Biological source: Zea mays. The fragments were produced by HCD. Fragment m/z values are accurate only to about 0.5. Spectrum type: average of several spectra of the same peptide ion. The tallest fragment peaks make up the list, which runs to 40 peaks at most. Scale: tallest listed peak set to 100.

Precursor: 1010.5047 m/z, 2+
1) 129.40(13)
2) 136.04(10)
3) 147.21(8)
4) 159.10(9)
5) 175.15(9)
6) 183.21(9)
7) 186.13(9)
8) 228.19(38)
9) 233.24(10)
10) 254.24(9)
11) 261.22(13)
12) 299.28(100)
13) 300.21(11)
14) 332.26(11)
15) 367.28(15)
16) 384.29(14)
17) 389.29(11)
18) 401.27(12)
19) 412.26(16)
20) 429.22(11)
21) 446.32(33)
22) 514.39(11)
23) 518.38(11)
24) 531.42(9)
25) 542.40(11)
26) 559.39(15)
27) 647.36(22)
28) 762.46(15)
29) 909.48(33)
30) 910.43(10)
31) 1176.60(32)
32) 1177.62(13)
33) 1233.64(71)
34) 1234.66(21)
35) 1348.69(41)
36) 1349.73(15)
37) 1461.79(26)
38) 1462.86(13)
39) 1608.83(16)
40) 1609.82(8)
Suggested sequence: INALFIDGPGIFDEENQK
P(correct): 99%
Competing matches: none close
Mods: none | Calculated monoisotopic mass: 2018.9949 Da | Explained intensity: 75% | Stretches of unproven order: I1-N2, P9-I11, N16-Q17
Fragment ions:
b3: 299.28
y11: 1233.64
y12: 1348.69
b2: 228.19
y7: 909.48
y10: 1176.60
y13: 1461.79
y5: 647.36
y11 iso1: 1234.66
b4: 412.26
y14: 1608.83
y6: 762.46
y12 iso1: 1349.73
b5: 559.39
a4: 384.29
y13 iso1: 1462.86
y10 iso1: 1177.62
y3: 389.29
b5-NH3: 542.40
y4: 518.38
y7 iso1: 910.43
a5: 531.42
y14 iso1: 1609.82
y1: 147.21